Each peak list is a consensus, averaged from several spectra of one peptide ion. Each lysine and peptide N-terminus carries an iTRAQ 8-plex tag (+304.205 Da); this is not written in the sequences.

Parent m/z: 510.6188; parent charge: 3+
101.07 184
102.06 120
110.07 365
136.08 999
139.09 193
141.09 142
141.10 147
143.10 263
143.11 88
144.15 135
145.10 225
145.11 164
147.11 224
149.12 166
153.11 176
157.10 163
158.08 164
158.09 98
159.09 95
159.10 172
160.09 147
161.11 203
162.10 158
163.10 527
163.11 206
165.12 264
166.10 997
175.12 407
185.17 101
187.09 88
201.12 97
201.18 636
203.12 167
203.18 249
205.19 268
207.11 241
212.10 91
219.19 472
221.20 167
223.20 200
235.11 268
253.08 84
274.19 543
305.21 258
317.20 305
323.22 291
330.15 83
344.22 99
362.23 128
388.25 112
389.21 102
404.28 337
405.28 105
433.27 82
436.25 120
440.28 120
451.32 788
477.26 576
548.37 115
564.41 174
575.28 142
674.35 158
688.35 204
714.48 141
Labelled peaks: 136.08 Y immonium, 451.32 y1, 477.26 b2, 274.19 y2-17^2+, 305.21 intact tag, 688.35 b4, 564.41 y2, 362.23 b1
Peptide call: GDPNYDIK [confident]
Theoretical neutral mass: 1528.8347 Da
Bond coverage: 5 of 7
Protein match: Anaerobic ribonucleoside-triphosphate reductase (nrdD, P28903)
Residues: 343-350
Species: Escherichia coli

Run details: The biological material was derived from Escherichia coli. The fragments were produced by HCD.